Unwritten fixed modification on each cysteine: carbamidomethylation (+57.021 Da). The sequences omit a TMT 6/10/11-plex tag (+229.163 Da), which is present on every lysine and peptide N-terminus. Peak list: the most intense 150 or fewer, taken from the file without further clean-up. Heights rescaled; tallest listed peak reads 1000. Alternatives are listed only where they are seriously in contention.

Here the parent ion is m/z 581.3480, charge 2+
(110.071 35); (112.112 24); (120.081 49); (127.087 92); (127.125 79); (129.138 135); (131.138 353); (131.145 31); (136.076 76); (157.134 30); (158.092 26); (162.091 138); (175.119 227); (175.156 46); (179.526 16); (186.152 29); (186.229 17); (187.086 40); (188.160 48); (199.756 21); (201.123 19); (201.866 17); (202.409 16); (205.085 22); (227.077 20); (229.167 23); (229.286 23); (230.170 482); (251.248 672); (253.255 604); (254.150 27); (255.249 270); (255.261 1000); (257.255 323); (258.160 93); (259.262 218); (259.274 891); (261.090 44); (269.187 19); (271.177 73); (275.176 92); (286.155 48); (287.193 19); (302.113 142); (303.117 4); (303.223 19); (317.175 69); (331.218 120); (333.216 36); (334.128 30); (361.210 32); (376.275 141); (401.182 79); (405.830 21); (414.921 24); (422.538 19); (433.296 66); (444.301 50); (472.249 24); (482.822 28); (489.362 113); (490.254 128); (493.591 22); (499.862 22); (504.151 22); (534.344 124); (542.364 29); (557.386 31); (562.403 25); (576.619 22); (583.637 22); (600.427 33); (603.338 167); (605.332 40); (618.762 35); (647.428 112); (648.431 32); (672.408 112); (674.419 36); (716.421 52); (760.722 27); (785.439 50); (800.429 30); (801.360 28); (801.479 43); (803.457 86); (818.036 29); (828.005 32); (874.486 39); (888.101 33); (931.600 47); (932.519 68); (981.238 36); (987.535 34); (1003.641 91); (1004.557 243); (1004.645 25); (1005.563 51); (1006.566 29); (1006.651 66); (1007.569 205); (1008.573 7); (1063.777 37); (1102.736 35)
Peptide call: MEIISAIR, 0.90
Mods: only the fixed ones
Elemental formula: C48[13C]4H93N12[15N]O14S
Mass error: +2.1 ppm
Bonds covered: 7 of 7
Protein: Enabled (MGAL_10B029525, A0A8B6FUH7)
Position in protein: 441-448
Taxon: Mytilus galloprovincialis
Neutral mass: 1160.681 Da
Stretches of unproven order: none
Assigned peaks: 127.13 reporter, 129.14 reporter, 131.14 reporter, 131.15 reporter, 158.09 y1-17, 175.12 y1, 230.17 tag ion, 271.18 y2-17, 333.22 a1, 361.21 b1, 490.25 b2, 603.34 b3, 716.42 b4, 785.44 b5-18, 801.48 y7, 803.46 b5, 874.49 b6

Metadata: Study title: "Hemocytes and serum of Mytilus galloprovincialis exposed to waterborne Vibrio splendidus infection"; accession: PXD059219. The sample originates from Mytilus galloprovincialis. Experimental condition: run type: fraction series; material: hemocytes; tmt mix: 5 control and 5 Vibrio splendidus infected pools; fraction: high pH fraction 6. Proteolysis was carried out with trypsin. The experiment used LTQ Orbitrap Elite as its mass spectrometer.